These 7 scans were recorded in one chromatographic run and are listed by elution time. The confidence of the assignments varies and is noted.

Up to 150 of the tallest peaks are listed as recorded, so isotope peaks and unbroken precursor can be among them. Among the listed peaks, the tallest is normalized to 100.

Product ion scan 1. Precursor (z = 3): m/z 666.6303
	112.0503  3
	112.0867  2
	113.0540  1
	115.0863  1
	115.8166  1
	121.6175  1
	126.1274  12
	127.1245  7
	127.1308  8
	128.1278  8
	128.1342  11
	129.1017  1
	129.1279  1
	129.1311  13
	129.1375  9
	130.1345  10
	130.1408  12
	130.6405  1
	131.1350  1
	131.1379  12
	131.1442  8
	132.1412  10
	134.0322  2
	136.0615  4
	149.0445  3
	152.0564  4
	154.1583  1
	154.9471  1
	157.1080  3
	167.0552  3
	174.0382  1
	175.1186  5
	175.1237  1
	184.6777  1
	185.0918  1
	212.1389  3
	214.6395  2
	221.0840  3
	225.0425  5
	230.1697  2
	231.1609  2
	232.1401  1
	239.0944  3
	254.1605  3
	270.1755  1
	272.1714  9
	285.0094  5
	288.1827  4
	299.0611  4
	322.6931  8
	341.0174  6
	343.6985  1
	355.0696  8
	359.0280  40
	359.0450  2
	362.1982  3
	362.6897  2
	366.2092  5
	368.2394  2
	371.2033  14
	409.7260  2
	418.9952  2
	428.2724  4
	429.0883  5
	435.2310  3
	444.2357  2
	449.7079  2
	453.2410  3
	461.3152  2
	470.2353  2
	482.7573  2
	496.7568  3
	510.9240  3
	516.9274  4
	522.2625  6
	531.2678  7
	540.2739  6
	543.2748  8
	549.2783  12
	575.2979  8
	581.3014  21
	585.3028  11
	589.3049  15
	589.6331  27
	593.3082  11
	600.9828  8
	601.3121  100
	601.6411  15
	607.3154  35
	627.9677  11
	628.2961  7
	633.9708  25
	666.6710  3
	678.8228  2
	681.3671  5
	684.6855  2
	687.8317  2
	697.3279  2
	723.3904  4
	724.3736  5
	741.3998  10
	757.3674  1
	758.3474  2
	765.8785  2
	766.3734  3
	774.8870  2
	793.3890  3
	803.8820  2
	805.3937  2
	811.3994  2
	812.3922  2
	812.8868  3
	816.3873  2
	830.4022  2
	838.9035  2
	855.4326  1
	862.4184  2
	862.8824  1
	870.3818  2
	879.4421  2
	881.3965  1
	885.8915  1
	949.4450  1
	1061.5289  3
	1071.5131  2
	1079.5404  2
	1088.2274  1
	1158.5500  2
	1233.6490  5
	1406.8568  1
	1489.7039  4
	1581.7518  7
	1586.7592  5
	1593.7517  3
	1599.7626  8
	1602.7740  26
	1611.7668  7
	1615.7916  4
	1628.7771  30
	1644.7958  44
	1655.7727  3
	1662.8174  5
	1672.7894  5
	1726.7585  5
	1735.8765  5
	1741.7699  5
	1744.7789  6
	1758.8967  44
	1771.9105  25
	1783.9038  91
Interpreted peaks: 112.0867 (imm(R-NH3)) | 126.1274 (reporter) | 127.1245 (reporter) | 127.1308 (reporter) | 128.1278 (reporter) | 128.1342 (reporter) | 129.1279 (reporter) | 129.1311 (reporter) | 129.1375 (reporter) | 130.1345 (reporter) | 130.1408 (reporter) | 131.1350 (reporter) | 131.1379 (reporter) | 131.1442 (reporter) | 132.1412 (reporter) | 157.1080 (y1-H2O) | 175.1186 (y1) | 214.6395 (y3²⁺) | 231.1609 (b1²⁺) | 254.1605 (y2-H2O) | 272.1714 (y2) | 288.1827 (b2²⁺) | 322.6931 (b3-H3PO4²⁺) | 362.1982 (y6-H2O²⁺) | 362.6897 (y6-NH3²⁺) | 366.2092 (b4-H3PO4²⁺) | 371.2033 (y6²⁺) | 409.7260 (b5-H3PO4²⁺) | 428.2724 (y3) | 449.7079 (b5-H2O²⁺) | 453.2410 (b6-H3PO4²⁺) | 461.3152 (b1) | 496.7568 (b7-H3PO4²⁺) | 633.9708 (precursor-H3PO4³⁺) | 723.3904 (y6-H2O) | 724.3736 (y6-NH3) | 741.3998 (y6) | 1071.5131 (y10-H3PO4) | 1158.5500 (y11-H3PO4)
Top candidate: [+304.2071]-RNS[+79.9663]SSSSS[+79.9663]PSERPR
Probability: 0.70
Not ruled out: [+304.2071]-RNS[+79.9663]SSSS[+79.9663]SPSERPR (confidence 0.10)
Positional isomers that this scan does not fully resolve.

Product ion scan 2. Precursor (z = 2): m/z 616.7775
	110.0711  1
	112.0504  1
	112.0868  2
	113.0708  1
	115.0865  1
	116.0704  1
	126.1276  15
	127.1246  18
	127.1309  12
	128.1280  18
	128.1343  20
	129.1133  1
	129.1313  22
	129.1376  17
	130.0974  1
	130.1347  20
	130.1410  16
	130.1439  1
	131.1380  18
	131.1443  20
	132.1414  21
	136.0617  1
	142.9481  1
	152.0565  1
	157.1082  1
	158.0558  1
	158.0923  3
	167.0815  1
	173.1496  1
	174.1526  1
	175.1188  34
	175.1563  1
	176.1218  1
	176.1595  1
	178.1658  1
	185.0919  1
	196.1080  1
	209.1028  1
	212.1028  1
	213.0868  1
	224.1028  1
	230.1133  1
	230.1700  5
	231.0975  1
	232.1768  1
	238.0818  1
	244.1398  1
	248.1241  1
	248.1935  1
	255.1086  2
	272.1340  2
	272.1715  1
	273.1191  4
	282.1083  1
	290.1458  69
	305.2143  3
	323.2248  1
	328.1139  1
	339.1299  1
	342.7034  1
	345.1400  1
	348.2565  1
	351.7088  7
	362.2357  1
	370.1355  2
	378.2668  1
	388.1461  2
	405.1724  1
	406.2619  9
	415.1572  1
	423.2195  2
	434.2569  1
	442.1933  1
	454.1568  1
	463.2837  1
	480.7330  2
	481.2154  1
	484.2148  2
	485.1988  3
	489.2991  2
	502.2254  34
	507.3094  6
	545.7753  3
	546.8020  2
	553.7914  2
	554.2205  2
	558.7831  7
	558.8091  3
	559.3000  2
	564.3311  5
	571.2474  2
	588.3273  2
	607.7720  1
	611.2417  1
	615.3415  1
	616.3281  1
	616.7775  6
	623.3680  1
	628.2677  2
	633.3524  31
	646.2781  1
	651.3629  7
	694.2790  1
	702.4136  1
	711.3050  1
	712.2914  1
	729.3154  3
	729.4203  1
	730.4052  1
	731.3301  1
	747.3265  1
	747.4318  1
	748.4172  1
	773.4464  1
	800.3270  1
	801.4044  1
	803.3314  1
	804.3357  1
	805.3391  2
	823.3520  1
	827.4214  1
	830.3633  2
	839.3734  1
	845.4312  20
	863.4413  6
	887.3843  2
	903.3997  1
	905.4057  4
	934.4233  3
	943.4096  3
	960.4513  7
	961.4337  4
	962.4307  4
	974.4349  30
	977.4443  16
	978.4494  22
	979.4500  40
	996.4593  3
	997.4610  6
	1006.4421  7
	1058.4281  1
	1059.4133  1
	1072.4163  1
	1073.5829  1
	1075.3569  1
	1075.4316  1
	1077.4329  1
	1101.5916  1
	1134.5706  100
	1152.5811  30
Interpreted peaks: 112.0868 (imm(R-NH3)) | 126.1276 (reporter) | 127.1246 (reporter) | 127.1309 (reporter) | 128.1280 (reporter) | 128.1343 (reporter) | 129.1133 (imm(R)) | 129.1313 (reporter) | 129.1376 (reporter) | 130.1347 (reporter) | 130.1410 (reporter) | 130.1439 (reporter) | 131.1380 (reporter) | 131.1443 (reporter) | 132.1414 (reporter) | 157.1082 (y1-H2O) | 158.0923 (y1-NH3) | 175.1188 (y1) | 176.1218 (y1 M+1) | 185.0919 (internal PD-CO) | 213.0868 (internal PD) | 272.1340 (y2-H2O) | 273.1191 (y2-NH3) | 290.1458 (y2) | 305.2143 (tag ion) | 328.1139 (internal PDD) | 378.2668 (a1) | 388.1461 (y3-NH3) | 405.1724 (y3) | 406.2619 (b1) | 484.2148 (y4-H2O) | 485.1988 (y4-NH3) | 489.2991 (b2-H2O) | 502.2254 (y4) | 507.3094 (b2) | 564.3311 (b3) | 571.2474 (y5-H3PO4) | 607.7720 (precursor-H2O²⁺) | 616.7775 (precursor²⁺) | 628.2677 (y6-H3PO4) | 633.3524 (b4-H3PO4) | 729.3154 (y7-H3PO4) | 730.4052 (b5-H3PO4) | 731.3301 (b4) | 845.4312 (b6-H3PO4) | 943.4096 (b6) | 960.4513 (b7-H3PO4) | 1058.4281 (b7)
Top candidate: [+304.2071]-TTGS[+79.9663]PDDR
Probability: 0.99
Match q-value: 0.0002

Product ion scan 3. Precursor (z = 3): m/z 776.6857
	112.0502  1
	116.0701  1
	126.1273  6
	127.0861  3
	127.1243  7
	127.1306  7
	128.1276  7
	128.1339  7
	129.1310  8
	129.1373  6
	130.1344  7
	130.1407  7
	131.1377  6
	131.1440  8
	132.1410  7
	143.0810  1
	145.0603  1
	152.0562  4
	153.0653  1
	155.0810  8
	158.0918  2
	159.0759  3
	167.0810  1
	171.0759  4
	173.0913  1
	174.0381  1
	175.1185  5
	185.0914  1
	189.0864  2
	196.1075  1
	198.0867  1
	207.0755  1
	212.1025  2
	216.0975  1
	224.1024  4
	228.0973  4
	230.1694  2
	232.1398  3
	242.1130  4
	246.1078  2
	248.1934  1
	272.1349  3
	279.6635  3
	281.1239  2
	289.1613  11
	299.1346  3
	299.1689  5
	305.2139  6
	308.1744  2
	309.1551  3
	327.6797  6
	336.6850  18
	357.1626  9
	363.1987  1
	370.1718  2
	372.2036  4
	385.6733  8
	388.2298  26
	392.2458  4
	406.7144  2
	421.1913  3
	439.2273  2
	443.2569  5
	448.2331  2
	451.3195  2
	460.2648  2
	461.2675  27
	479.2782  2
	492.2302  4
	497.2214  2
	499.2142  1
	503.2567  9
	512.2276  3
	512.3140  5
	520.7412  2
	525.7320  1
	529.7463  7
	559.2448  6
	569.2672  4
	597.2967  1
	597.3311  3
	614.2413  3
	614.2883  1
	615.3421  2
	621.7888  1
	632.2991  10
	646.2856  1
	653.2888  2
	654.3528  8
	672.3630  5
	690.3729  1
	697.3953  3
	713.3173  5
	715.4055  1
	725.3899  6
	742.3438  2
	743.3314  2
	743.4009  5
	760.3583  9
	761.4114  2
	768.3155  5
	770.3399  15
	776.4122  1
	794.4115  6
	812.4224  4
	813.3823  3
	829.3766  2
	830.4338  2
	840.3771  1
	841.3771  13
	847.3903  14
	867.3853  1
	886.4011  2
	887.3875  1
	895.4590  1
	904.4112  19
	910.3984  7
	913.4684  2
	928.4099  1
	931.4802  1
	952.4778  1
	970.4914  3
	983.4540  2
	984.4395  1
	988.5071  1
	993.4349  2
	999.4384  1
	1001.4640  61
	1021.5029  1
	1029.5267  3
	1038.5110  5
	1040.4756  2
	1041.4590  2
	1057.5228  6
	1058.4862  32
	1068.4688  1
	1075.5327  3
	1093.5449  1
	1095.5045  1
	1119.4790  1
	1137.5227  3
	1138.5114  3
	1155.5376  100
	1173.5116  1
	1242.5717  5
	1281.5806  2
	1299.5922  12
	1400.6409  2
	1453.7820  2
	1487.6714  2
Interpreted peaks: 126.1273 (reporter) | 127.0861 (internal PG-CO) | 127.1243 (reporter) | 127.1306 (reporter) | 128.1276 (reporter) | 128.1339 (reporter) | 129.1310 (reporter) | 129.1373 (reporter) | 130.1344 (reporter) | 130.1407 (reporter) | 131.1377 (reporter) | 131.1440 (reporter) | 132.1410 (reporter) | 145.0603 (internal GS) | 155.0810 (internal PG) | 158.0918 (y1-NH3) | 159.0759 (internal AS) | 167.0810 (internal SP-H2O) | 171.0759 (internal ST-H2O) | 175.1185 (y1) | 185.0914 (internal SP) | 189.0864 (internal ST) | 198.0867 (internal SQ-H2O) | 212.1025 (internal PGG) | 216.0975 (internal SQ) | 224.1024 (internal GSP-H2O) | 228.0973 (internal STG-H2O) | 232.1398 (y2) | 242.1130 (internal GSP) | 246.1078 (internal STG) | 272.1349 (y3-NH3) | 289.1613 (y3) | 299.1346 (internal GSPG) | 305.2139 (tag ion) | 309.1551 (internal PGPG) | 370.1718 (internal PGSQ) | 388.2298 (y4) | 392.2458 (b1) | 461.2675 (b2-H3PO4) | 492.2302 (y10-H2O²⁺) | 499.2142 (internal PGSQE) | 503.2567 (y5) | 520.7412 (y11-H2O²⁺) | 529.7463 (y11²⁺) | 559.2448 (b2) | 569.2672 (y12-H2O²⁺) | 614.2413 (internal PGSQED) | 614.2883 (y6-H2O) | 615.3421 (b4-H3PO4) | 621.7888 (y13²⁺) | 632.2991 (y6) | 672.3630 (b5-H3PO4) | 713.3173 (b4) | 742.3438 (y7-H2O) | 743.3314 (y7-NH3) | 743.4009 (b6-H3PO4) | 760.3583 (y7) | 770.3399 (b5) | 813.3823 (a6) | 829.3766 (y8-H2O) | 830.4338 (b7-H3PO4) | 841.3771 (b6) | 847.3903 (y8) | 886.4011 (y9-H2O) | 887.3875 (y9-NH3) | 904.4112 (y9) | 910.3984 (b7-H2O) | 928.4099 (b7) | 931.4802 (b8-H3PO4) | 983.4540 (y10-H2O) | 984.4395 (y10-NH3) | 988.5071 (b9-H3PO4) | 1001.4640 (y10) | 1040.4756 (y11-H2O) | 1041.4590 (y11-NH3) | 1058.4862 (y11) | 1068.4688 (b9-H2O) | 1075.5327 (b10-H3PO4) | 1137.5227 (y12-H2O) | 1138.5114 (y12-NH3) | 1155.5376 (y12) | 1173.5116 (b10) | 1242.5717 (y13) | 1281.5806 (y14-H2O) | 1299.5922 (y14) | 1400.6409 (y15) | 1487.6714 (y16)
Top candidate: [+304.2071]-SS[+79.9663]PGGASTGSPGPGSQEDVGGR
Probability: 0.98
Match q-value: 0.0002

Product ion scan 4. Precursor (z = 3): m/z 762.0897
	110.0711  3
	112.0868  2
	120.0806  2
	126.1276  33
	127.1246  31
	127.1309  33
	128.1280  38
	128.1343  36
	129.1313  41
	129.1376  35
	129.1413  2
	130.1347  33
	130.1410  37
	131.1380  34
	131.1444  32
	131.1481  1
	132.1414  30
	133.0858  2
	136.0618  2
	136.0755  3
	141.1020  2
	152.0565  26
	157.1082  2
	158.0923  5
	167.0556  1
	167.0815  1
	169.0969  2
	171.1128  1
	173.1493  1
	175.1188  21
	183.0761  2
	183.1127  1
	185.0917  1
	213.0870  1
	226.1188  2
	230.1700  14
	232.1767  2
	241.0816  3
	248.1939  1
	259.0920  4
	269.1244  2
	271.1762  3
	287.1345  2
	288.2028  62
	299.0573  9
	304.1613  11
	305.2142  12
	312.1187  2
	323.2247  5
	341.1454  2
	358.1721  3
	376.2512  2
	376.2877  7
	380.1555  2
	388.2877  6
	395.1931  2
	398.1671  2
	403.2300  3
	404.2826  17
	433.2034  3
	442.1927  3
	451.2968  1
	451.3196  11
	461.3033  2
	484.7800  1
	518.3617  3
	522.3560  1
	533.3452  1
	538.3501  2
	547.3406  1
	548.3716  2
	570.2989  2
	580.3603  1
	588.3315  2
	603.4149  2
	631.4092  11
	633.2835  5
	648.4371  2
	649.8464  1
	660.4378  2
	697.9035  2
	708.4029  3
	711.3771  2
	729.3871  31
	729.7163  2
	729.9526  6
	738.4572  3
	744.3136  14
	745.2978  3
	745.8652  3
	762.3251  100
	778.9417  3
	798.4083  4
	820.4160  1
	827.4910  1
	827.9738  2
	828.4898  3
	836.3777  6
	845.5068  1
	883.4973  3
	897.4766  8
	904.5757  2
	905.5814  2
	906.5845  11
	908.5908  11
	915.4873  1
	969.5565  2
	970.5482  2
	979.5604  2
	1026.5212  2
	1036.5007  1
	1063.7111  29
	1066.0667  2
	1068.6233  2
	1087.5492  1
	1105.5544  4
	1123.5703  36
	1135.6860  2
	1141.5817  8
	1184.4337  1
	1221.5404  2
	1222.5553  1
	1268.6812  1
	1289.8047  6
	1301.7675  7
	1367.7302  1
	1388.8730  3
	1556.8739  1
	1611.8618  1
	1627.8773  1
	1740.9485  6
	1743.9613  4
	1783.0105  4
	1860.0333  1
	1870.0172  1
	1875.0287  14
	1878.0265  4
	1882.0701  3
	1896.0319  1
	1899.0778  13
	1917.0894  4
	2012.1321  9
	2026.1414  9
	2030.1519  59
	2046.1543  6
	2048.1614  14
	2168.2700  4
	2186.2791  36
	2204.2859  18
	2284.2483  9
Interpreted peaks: 112.0868 (imm(R-NH3)) | 126.1276 (reporter) | 127.1246 (reporter) | 127.1309 (reporter) | 128.1280 (reporter) | 128.1343 (reporter) | 129.1313 (reporter) | 129.1376 (reporter) | 129.1413 (reporter) | 130.1347 (reporter) | 130.1410 (reporter) | 131.1380 (reporter) | 131.1444 (reporter) | 131.1481 (reporter) | 132.1414 (reporter) | 157.1082 (y1-H2O) | 158.0923 (y1-NH3) | 175.1188 (y1) | 271.1762 (y2-NH3) | 288.2028 (y2) | 305.2142 (tag ion) | 376.2877 (a1) | 403.2300 (y3) | 404.2826 (b1) | 442.1927 (internal PTQD) | 603.4149 (a3) | 631.4092 (b3) | 660.4378 (internal QVK[+304.2071]) | 711.3771 (y6-H2O) | 729.3871 (y6) | 798.4083 (y7-H3PO4) | 827.9738 (y12-H3PO4²⁺) | 897.4766 (y8-H3PO4) | 1026.5212 (y9-H3PO4) | 1063.7111 (b4) | 1123.5703 (y10-H3PO4) | 1221.5404 (y10) | 1289.8047 (b6) | 1388.8730 (b7) | 1783.0105 (y13-H3PO4) | 1899.0778 (b12-H3PO4) | 2284.2483 (precursor)
Top candidate: [+304.2071]-VQVK[+304.2071]PEVS[+79.9663]PTQDIR
Probability: 0.98
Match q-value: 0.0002

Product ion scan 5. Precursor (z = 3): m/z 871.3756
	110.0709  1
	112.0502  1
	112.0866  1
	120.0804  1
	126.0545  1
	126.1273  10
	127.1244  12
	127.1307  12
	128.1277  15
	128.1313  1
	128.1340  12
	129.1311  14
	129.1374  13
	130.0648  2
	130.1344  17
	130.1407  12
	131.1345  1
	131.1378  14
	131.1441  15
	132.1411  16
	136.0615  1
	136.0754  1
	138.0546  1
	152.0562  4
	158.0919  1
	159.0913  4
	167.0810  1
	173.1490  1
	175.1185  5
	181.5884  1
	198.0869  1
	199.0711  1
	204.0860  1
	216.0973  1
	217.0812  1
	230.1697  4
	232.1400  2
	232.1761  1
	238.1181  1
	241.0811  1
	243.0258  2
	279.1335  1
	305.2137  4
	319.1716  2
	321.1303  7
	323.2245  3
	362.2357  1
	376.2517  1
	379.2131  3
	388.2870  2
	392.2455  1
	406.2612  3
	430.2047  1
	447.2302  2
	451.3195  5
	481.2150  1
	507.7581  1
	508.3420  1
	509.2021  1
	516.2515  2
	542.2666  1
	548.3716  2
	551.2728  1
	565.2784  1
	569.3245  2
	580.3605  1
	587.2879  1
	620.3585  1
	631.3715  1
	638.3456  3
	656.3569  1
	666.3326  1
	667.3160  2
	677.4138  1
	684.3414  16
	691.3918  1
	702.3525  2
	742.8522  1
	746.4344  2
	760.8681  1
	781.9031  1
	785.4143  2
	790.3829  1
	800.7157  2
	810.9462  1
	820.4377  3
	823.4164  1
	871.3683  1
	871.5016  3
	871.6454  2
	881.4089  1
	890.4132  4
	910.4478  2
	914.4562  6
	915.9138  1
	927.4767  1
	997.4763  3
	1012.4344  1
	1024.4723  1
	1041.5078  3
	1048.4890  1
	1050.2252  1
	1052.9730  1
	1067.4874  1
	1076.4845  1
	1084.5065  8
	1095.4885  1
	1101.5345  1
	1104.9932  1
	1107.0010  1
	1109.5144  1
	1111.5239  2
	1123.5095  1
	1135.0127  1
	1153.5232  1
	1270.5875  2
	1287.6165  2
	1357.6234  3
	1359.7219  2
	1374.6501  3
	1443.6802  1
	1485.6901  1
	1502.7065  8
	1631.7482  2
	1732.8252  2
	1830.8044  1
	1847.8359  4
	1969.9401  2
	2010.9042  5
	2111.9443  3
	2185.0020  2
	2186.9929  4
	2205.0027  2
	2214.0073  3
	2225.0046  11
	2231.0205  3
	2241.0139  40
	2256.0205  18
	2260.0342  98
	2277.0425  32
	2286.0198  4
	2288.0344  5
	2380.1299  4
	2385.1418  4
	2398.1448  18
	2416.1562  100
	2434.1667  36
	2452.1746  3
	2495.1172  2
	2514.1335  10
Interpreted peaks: 112.0866 (imm(R-NH3)) | 120.0804 (imm(F)) | 126.1273 (reporter) | 127.1244 (reporter) | 127.1307 (reporter) | 128.1277 (reporter) | 128.1313 (reporter) | 128.1340 (reporter) | 129.1311 (reporter) | 129.1374 (reporter) | 130.1344 (reporter) | 130.1407 (reporter) | 131.1345 (reporter) | 131.1378 (reporter) | 131.1441 (reporter) | 132.1411 (reporter) | 136.0754 (imm(Y)) | 158.0919 (y1-NH3) | 159.0913 (imm(W)) | 175.1185 (y1) | 232.1400 (y2) | 305.2137 (tag ion) | 319.1716 (y3) | 406.2612 (b1) | 430.2047 (y4-NH3) | 447.2302 (y4) | 507.7581 (y10-H3PO4²⁺) | 516.2515 (y5-H3PO4) | 551.2728 (y11-H3PO4²⁺) | 569.3245 (b2) | 587.2879 (y6-H3PO4) | 638.3456 (b3-H3PO4) | 684.3414 (y7-H3PO4) | 785.4143 (b4-H3PO4) | 871.3683 (precursor³⁺) | 914.4562 (b5-H3PO4) | 927.4767 (y9-H3PO4) | 1012.4344 (b5) | 1101.5345 (y11-H3PO4) | 1287.6165 (y12-H3PO4) | 1374.6501 (y13-H3PO4) | 1502.7065 (y14-H3PO4) | 1631.7482 (y15-H3PO4) | 1732.8252 (b12-H3PO4) | 1830.8044 (b12)
Top candidate: [+304.2071]-TYS[+79.9663]FEQSWSSSRPAS[+79.9663]QSGR
Probability: 0.80

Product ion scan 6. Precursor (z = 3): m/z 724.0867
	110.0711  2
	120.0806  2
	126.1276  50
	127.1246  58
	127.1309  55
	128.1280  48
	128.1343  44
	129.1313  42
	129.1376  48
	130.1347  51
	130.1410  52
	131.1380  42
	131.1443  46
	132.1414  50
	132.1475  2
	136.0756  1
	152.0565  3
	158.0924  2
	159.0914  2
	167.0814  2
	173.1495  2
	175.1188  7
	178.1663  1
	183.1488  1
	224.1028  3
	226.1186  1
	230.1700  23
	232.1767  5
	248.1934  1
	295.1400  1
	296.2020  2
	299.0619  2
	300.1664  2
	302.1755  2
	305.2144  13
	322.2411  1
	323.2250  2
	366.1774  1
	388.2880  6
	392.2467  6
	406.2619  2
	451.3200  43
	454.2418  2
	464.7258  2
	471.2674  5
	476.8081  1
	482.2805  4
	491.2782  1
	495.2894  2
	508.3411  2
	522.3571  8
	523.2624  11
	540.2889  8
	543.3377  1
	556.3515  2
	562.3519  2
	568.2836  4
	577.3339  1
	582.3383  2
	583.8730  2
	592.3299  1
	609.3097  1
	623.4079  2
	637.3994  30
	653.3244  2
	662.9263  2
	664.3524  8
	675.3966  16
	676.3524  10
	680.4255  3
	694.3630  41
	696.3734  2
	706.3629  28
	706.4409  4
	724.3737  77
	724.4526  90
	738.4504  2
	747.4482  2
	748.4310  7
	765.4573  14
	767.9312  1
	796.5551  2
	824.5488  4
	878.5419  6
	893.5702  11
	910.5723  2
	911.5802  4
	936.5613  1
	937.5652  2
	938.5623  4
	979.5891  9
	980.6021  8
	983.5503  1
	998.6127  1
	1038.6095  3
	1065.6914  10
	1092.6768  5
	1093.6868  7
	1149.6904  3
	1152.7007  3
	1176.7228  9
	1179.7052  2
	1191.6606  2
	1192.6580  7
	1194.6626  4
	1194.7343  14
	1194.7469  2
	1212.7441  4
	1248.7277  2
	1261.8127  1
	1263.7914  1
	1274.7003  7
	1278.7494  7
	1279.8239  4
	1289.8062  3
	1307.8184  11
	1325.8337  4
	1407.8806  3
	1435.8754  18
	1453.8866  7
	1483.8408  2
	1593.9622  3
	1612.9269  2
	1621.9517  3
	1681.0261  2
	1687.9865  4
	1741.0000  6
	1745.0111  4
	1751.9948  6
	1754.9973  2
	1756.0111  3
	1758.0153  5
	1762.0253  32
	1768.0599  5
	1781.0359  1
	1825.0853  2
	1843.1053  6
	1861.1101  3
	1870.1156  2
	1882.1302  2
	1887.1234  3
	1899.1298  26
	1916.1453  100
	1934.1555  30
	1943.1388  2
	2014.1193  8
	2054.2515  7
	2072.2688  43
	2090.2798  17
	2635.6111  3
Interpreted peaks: 126.1276 (reporter) | 127.1246 (reporter) | 127.1309 (reporter) | 128.1280 (reporter) | 128.1343 (reporter) | 129.1313 (reporter) | 129.1376 (reporter) | 130.1347 (reporter) | 130.1410 (reporter) | 131.1380 (reporter) | 131.1443 (reporter) | 132.1414 (reporter) | 132.1475 (reporter) | 159.0914 (imm(W)) | 305.2144 (tag ion) | 392.2467 (b1) | 451.3200 (y1) | 637.3994 (y2) | 747.4482 (y3-H2O) | 748.4310 (y3-NH3) | 765.4573 (y3) | 796.5551 (a2) | 824.5488 (b2) | 878.5419 (y4) | 893.5702 (b3-H3PO4) | 979.5891 (y5) | 1092.6768 (y6) | 1093.6868 (b5-H3PO4) | 1179.7052 (y7) | 1191.6606 (b5) | 1194.7343 (b6-H3PO4) | 1248.7277 (y8-H3PO4) | 1274.7003 (b6-H2O) | 1307.8184 (b7-H3PO4) | 1435.8754 (b8-H3PO4) | 1621.9517 (b9-H3PO4) | 1681.0261 (y9-H3PO4)
Top candidate: [+304.2071]-SK[+304.2071]S[+79.9663]SLTLQWK[+304.2071]
Probability: 0.60
Not ruled out: [+304.2071]-SK[+304.2071]SS[+79.9663]LTLQWK[+304.2071] (confidence 0.35)
Positional isomers that this scan does not fully resolve.

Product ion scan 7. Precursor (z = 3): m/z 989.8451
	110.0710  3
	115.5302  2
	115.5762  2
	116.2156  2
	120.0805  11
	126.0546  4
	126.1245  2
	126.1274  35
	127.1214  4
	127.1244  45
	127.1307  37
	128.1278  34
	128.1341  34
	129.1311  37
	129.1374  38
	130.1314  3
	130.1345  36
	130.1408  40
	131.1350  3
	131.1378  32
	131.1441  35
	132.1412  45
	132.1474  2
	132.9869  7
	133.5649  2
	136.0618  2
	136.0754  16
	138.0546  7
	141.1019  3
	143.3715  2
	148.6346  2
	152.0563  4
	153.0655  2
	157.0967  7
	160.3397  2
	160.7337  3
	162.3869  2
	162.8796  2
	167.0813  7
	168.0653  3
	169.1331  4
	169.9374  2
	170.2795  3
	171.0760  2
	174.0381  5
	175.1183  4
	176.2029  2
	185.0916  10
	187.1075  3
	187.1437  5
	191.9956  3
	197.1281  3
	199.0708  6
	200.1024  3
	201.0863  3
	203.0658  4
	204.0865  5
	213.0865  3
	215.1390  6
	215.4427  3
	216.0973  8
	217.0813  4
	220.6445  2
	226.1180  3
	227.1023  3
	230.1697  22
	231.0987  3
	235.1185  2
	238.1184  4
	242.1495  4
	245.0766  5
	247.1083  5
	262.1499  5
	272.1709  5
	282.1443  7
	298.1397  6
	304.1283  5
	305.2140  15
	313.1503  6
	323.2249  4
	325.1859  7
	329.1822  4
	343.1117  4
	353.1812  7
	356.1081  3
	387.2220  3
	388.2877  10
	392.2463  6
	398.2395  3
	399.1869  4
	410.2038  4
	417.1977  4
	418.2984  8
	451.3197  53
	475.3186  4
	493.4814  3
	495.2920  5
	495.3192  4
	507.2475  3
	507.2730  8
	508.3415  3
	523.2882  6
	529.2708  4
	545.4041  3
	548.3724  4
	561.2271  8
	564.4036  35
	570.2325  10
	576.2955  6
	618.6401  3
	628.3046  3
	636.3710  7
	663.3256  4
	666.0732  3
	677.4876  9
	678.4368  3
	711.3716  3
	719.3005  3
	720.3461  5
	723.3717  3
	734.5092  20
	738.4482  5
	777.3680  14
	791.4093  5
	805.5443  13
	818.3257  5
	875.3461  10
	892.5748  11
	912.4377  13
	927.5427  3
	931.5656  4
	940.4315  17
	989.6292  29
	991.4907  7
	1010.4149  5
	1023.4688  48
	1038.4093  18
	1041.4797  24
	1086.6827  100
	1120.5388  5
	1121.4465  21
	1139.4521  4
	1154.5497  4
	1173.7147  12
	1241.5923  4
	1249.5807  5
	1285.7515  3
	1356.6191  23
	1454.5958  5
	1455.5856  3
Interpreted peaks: 126.1245 (reporter) | 126.1274 (reporter) | 127.1214 (reporter) | 127.1244 (reporter) | 127.1307 (reporter) | 128.1278 (reporter) | 128.1341 (reporter) | 129.1311 (reporter) | 129.1374 (reporter) | 130.1314 (reporter) | 130.1345 (reporter) | 130.1408 (reporter) | 131.1350 (reporter) | 131.1378 (reporter) | 131.1441 (reporter) | 132.1412 (reporter) | 132.1474 (reporter) | 136.0754 (imm(Y)) | 157.0967 (internal SP-CO) | 167.0813 (internal SP-H2O) | 185.0916 (internal SP) | 187.1437 (internal TL-CO) | 197.1281 (internal TL-H2O) | 203.0658 (internal SD) | 215.1390 (internal TL) | 216.0973 (internal QS) | 242.1495 (internal IQ) | 282.1443 (internal SPP) | 305.2140 (tag ion) | 313.1503 (internal QSP) | 329.1822 (internal IQS) | 353.1812 (internal PPSA) | 392.2463 (b1) | 410.2038 (internal QSPP) | 417.1977 (internal TLSD) | 451.3197 (y1) | 495.3192 (y7²⁺) | 507.2730 (b2) | 523.2882 (internal PPSAGL) | 564.4036 (y2) | 576.2955 (b3-H3PO4) | 663.3256 (b4-H3PO4) | 677.4876 (y3) | 720.3461 (b5-H3PO4) | 734.5092 (y4) | 777.3680 (b6-H3PO4) | 805.5443 (y5) | 818.3257 (b5) | 875.3461 (b6) | 892.5748 (y6) | 940.4315 (b7-H3PO4) | 1010.4149 (a7) | 1038.4093 (b7) | 1041.4797 (b8-H3PO4) | 1086.6827 (y8) | 1121.4465 (b8-H2O) | 1139.4521 (b8) | 1173.7147 (y9) | 1241.5923 (b10-H3PO4) | 1356.6191 (b11-H3PO4) | 1454.5958 (b11)
Top candidate: [+304.2071]-SDS[+79.9663]SGGYTLSDVIQSPPSAGLLK[+304.2071]
Probability: 0.75
Not ruled out: [+304.2071]-SDSS[+79.9663]GGYTLSDVIQSPPSAGLLK[+304.2071] (confidence 0.20)
Positional isomers that this scan does not fully resolve.

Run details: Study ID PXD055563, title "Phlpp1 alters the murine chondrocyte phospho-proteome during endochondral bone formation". The sample material stems from Mus musculus. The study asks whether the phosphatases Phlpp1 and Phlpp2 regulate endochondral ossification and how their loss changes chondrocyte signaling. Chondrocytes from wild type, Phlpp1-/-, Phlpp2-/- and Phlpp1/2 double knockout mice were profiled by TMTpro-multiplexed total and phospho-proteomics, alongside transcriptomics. Experimental condition: material: chondrocytes; extract: phosphopeptide enriched (Fe-NTA); fraction: 03. Proteins were proteolysed with trypsin. The instrument was Orbitrap Fusion Lumos.